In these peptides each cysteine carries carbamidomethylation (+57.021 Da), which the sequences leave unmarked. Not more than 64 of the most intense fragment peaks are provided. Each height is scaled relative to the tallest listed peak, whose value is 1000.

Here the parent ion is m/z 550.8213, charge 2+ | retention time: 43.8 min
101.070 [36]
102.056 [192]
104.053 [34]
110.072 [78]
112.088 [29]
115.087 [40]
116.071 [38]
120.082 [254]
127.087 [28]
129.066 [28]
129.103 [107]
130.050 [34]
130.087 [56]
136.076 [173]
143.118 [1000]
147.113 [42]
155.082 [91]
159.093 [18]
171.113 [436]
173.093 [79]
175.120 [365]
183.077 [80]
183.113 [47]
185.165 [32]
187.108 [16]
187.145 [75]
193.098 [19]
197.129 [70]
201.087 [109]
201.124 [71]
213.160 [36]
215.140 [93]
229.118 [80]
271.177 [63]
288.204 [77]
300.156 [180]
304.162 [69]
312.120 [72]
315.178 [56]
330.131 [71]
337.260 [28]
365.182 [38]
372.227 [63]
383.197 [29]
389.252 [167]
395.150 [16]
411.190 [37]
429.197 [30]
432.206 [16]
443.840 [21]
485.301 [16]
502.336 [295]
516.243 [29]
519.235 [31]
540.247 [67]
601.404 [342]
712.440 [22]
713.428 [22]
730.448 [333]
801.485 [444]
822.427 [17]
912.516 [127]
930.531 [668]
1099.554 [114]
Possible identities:
1) AVEAEVITLR, secure, 99%
Mods: none
Chemical formula: C48H85N13O16
Mass error: +3.9 ppm
Backbone bonds with an ion: 8 of 9
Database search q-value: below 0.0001
Protein match: Uncharacterized protein (HMPREF9195_00802, A0AA87NTR2)
Position in protein: 120-129
Fragment annotation:
102.056  imm. E
112.088  imm. R-NH3
143.118  a2
171.113  b2
173.093  int. EA-CO
175.120  y1
183.077  int. EA-H2O
185.165  int. VI-CO
187.145  int. IT-CO
197.129  int. IT-H2O
201.087  int. EA
201.124  int. VE-CO
213.160  int. VI
215.140  int. IT
229.118  int. VE
271.177  y2-NH3
288.204  y2
300.156  b3
312.120  int. EAE-H2O
330.131  int. EAE
372.227  y3-NH3
389.252  y3
429.197  int. VEAE
502.336  y4
601.404  y5
712.440  y6-H2O
713.428  y6-NH3
730.448  y6
801.485  y7
912.516  y8-H2O
930.531  y8

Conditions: The proteins had been digested by trypsin. Instrument for these spectra: Q Exactive.